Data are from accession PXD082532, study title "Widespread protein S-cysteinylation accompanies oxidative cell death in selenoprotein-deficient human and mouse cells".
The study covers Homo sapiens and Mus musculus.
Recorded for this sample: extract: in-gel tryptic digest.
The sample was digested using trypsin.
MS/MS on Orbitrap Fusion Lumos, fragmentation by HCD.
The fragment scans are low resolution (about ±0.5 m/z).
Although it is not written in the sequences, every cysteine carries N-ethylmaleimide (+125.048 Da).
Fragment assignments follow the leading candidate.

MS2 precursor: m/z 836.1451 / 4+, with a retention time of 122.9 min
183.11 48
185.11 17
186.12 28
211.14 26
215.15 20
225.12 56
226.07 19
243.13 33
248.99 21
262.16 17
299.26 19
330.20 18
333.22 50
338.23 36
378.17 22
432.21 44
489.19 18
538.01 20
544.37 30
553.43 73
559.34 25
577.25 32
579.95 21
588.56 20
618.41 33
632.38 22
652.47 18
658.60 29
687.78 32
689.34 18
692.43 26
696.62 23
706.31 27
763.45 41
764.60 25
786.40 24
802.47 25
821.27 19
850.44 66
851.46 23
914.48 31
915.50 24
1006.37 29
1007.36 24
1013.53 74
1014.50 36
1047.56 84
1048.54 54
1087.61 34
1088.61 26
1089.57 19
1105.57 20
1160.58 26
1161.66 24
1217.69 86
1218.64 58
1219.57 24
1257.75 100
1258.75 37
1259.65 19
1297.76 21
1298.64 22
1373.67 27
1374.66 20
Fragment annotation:
* 262.16 = y_2
* 333.22 = y_3
* 432.21 = y_4
* 692.43 = y_6
* 763.45 = y_7
* 850.44 = y_8
* 1013.53 = y_9
* 1160.58 = y_10
* 1217.69 = y_11
* 1373.67 = y_13
* 248.99 = b_2
* 378.17 = b_3
* 577.25 = b_5
* 706.31 = b_6
* 821.27 = b_7
* 1006.37 = b_9
* 1298.64 = y_12-H2O
* 689.34 = b_6-NH3
* 764.60 = y_7 isotope
* 851.46 = y_8 isotope
* 1007.36 = b_9 isotope
* 1014.50 = y_9 isotope
* 1218.64 = y_11 isotope
* 1374.66 = y_13 isotope
First choice: M[+15.9949]TEAQEDGQSTSELIGQFGVGFYSAFLVADK [99%]
PTMs: oxidation on M1; Molecular formula: C147H221N35O52S; Mass error: +2.0 ppm; Cleavages seen: 16 of 30; Precursor neutral mass: 3340.551 Da